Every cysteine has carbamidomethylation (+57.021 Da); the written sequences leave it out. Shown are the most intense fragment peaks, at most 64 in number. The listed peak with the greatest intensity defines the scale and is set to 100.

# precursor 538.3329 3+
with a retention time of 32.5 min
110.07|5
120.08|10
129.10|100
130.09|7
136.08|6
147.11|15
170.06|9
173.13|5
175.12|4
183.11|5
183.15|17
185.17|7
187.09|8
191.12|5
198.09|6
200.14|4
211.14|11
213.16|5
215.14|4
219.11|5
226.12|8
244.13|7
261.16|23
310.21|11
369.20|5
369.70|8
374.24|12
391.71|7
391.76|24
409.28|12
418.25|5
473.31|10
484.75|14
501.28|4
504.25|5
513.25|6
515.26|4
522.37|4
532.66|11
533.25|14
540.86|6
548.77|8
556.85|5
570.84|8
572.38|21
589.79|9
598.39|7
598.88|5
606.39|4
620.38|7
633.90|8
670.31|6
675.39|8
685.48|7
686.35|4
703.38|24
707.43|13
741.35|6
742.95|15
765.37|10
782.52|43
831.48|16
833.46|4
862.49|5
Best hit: KAFAN[+0.9840]GLKPIVVINK
Confidence: 0.98
Modifications: deamidation on N5
Chemical formula: C76H129N19O19
Mass error: +3.5 ppm
Share of listed intensity explained: 71%
Bonds covered: 12 of 14
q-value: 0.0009
Measured neutral mass: 1611.977 Da
Interpreted peaks: {"y1": 147.11, "y2": 261.16, "y3": 374.24, "y4": 473.31, "y5": 572.38, "y7": 782.52, "y7^2": 391.76, "y10^2": 540.86, "y12^2": 633.90, "y13^2": 707.43, "y14^2": 742.95, "b2": 200.14, "b4": 418.25, "b7": 703.38, "b8": 831.48, "b11^2": 570.84, "b12^2": 620.38, "y1-H2O": 129.10, "y1-NH3": 130.09, "y2-NH3": 244.13, "b2-NH3": 183.11, "b5-H2O": 515.26, "b7-NH3": 686.35, "a7": 675.39, "prec-NH3^3": 532.66, "internal PI-CO": 183.15, "internal IV-CO": 185.17, "internal AF-CO": 191.12, "internal PI": 211.14, "internal IV": 213.16, "internal AF": 219.11, "internal PIV": 310.21, "internal PIVV": 409.28, "imm(F)": 120.08}

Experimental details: The protease used was trypsin. Spectra from Orbitrap Fusion Lumos, fragmentation method HCD.